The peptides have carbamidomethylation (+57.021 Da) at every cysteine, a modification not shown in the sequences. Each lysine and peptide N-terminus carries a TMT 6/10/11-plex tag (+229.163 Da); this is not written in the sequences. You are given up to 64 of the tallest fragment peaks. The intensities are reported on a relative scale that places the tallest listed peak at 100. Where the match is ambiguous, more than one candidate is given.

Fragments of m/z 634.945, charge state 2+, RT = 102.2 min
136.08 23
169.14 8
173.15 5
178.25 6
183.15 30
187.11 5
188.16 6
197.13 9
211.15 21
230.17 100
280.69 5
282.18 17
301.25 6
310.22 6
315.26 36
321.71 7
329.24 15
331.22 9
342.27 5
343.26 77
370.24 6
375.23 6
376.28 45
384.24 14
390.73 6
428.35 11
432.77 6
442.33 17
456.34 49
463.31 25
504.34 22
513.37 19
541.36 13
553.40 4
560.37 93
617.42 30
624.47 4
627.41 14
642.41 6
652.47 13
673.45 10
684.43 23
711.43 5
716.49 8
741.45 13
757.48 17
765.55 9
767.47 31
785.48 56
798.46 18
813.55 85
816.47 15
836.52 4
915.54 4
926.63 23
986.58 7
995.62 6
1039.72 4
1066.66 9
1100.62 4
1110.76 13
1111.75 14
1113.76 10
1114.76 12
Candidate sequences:
- LLPVLQK 99%
Modifications: only the fixed ones; Monoisotopic mass: 1267.8633 Da; Bonds covered: 6 of 6; Neutral mass: 1267.875 Da; Specificity: one end was not made by the enzyme; Stretches of unproven order: none
Labelled peaks: whole tag = 230.17 | internal LPV = 310.22 | a1 = 315.26 | b1 = 343.26 | y1 = 376.28 | a2 = 428.35 | b2 = 456.34 | y2 = 504.34 | b3 = 553.40 | y3 = 617.42 | a4 = 624.47 | b4 = 652.47 | y4 = 716.49 | b5 = 765.55 | y5 = 813.55 | y6 = 926.63

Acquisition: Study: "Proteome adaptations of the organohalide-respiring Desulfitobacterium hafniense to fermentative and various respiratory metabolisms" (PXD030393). The analysed material came from Desulfitobacterium hafniense DCB-2. Recorded for this sample: strain: DCB-2; material: cells; extract: OFF-Gel peptide fraction; fraction: 12. The sample was digested using trypsin. Precursors were fragmented using HCD; instrument: Orbitrap Fusion Lumos.